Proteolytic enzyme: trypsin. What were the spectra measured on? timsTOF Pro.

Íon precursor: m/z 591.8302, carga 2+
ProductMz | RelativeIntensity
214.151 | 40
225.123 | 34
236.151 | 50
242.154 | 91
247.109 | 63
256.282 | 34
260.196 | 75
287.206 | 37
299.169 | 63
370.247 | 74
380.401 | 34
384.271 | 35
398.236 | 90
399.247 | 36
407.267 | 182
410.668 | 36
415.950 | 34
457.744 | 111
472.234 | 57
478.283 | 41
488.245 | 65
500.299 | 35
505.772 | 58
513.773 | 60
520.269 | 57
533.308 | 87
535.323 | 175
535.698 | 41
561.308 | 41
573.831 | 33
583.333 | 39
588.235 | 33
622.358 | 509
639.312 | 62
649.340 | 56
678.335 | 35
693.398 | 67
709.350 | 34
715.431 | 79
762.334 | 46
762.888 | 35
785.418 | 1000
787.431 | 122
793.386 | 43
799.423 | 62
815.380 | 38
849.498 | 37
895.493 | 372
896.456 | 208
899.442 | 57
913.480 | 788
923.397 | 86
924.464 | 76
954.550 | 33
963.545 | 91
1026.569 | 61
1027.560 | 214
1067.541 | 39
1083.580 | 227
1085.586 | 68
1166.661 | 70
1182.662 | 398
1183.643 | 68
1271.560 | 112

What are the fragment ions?
260.196 y2 +IK, 407.267 y3 +F, 535.323 y5 +GA, 622.358 y6 +S, 785.418 y7 +Y, 913.480 y8 +Q, 1026.569 y9 +I, 1083.580 y10 +G, 398.236 b4, 561.308 b5 +Y, 896.456 y8-NH3, 370.247 a4, 533.308 a5, 299.169 internal GIQ

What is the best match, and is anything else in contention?
VGIQYSGAFIK
ID confidence: 99%

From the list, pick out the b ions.
b4 and b5.

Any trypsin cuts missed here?
There are none.

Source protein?
TonB-dependent receptor (Fjoh_2098, A5FI41), residues 311 to 321.